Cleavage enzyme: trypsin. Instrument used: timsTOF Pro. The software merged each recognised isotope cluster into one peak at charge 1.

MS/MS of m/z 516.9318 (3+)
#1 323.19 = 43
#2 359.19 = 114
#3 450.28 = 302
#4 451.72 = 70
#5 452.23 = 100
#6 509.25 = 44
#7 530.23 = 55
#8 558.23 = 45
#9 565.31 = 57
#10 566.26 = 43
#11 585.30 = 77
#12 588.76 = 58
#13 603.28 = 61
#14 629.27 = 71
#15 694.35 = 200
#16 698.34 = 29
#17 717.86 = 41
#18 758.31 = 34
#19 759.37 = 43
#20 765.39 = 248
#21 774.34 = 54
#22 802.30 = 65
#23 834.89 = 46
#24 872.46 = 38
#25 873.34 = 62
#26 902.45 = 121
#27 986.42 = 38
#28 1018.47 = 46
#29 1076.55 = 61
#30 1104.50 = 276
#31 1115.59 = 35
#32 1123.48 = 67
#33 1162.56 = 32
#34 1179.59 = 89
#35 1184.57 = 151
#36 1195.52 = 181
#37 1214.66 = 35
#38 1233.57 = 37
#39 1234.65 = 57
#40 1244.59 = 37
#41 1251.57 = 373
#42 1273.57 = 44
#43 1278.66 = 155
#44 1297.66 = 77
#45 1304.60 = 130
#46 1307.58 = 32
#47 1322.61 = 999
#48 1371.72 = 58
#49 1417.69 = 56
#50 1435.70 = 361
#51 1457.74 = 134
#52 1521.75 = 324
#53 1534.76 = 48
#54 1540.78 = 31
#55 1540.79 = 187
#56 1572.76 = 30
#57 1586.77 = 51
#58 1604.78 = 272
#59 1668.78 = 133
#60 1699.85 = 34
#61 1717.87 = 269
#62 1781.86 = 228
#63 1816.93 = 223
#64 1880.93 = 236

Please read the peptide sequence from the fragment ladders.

At charge 3+, a precursor m/z of 516.9318 gives a neutral mass of 1547.774 Da.

y ladder (C-terminus first), start = water + proton (19.018):
y? 450.28: +431.26 = a gap (residues unknown)
y? 565.31: +115.03 = D
y? 694.35: +129.04 = E
y? 765.39: +71.04 = A
y? 902.45: +137.06 = H
y? 1104.50: +202.05 = a gap that fits D + S (order open)
y? 1251.57: +147.07 = F
y? 1322.61: +71.04 = A
y? 1435.70: +113.09 = L/I
Gap from the last y ion to MH+: 113.08 = L/I

From these steps alone: LLAF{202.05}HAED{431.26}. Any L could be I.

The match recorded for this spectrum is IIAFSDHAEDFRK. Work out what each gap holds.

Gap 202.05 -> SD (202.059)
Gap 431.26 -> FRK (431.264)
Its calculated mass is 1547.773 Da, and the precursor gives 1547.774.

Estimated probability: 99%
Peak labels: 450.28 is y3+, 451.72 is y7++, 565.31 is y4+, 694.35 is y5+, 765.39 is y6+, 902.45 is y7+, 1104.50 is y9+, 1233.57 is y10-H2O+, 1251.57 is y10+, 1304.60 is y11-H2O+, 1322.61 is y11+, 1417.69 is y12-H2O+, 1435.70 is y12+